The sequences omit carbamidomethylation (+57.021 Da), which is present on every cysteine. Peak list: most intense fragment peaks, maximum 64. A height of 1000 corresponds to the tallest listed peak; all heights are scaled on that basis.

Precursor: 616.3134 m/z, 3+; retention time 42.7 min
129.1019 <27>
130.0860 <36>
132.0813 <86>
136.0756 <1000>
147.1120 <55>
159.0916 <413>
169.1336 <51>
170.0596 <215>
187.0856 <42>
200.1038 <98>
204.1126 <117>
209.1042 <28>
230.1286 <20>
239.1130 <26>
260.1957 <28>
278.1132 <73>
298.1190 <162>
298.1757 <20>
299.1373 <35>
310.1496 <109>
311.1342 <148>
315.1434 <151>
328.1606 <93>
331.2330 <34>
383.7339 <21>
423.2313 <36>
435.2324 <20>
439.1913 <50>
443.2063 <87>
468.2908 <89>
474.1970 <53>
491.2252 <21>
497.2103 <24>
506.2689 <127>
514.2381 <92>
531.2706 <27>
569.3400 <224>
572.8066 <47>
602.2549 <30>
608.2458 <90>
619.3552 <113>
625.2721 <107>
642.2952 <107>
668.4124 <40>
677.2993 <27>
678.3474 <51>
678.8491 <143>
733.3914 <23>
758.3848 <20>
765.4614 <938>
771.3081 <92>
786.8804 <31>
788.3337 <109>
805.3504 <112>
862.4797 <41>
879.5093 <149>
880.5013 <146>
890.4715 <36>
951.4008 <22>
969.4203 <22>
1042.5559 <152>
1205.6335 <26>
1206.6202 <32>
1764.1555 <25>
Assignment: WQQAQYYNPVTHALK
Estimated confidence: very strong
Chemical formula: C86H123N23O23 | Mass error: +1.2 ppm | Bond coverage: 13 of 14 | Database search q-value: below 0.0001 | Protein: Dolichyl-diphosphooligosaccharide--protein glycosyltransferase subunit 1 (SMACR_05819, A0A8S8ZKJ2) | Residues: 292-306 | Organism: Sordaria macrospora | Neutral mass: 1845.918 Da
What each peak is: {"y1 +K": 147.11, "y2 +L": 260.20, "y3 +A": 331.23, "y4 +H": 468.29, "y5 +T": 569.34, "y6 +V": 668.41, "y7 +P": 765.46, "y8 +N": 879.51, "y9 +Y": 1042.56, "y10 +Y": 1205.63, "b2 +WQ": 315.14, "b3 +Q": 443.21, "b4 +A": 514.24, "b5 +Q": 642.30, "b6 +Y": 805.35, "y1-H2O": 129.10, "y1-NH3": 130.09, "y8-NH3": 862.48, "y13-NH3++": 758.38, "b2-NH3": 298.12, "b4-NH3": 497.21, "b5-NH3": 625.27, "b6-NH3": 788.33, "b7-NH3": 951.40, "internal QA": 200.10, "internal HA": 209.10, "internal TH": 239.11, "internal YN": 278.11, "internal PVT": 298.18, "internal THA": 310.15, "internal QQA": 328.16, "internal THAL": 423.23, "internal PVTH": 435.23, "internal QAQY": 491.23, "internal PVTHA": 506.27, "internal PVTHAL": 619.36, "imm. Y": 136.08, "imm. W": 159.09}

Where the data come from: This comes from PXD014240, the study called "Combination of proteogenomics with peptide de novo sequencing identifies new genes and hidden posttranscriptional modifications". Organism of origin: Sordaria macrospora. The sample: strain: R19027 (wild type); genotype: wild type; genome: PRJNA391581; material: mycelium; time: 7 days; medium: BMM liquid medium; method: trypsin digestion, pH 8. The protein sample was treated with trypsin for digestion.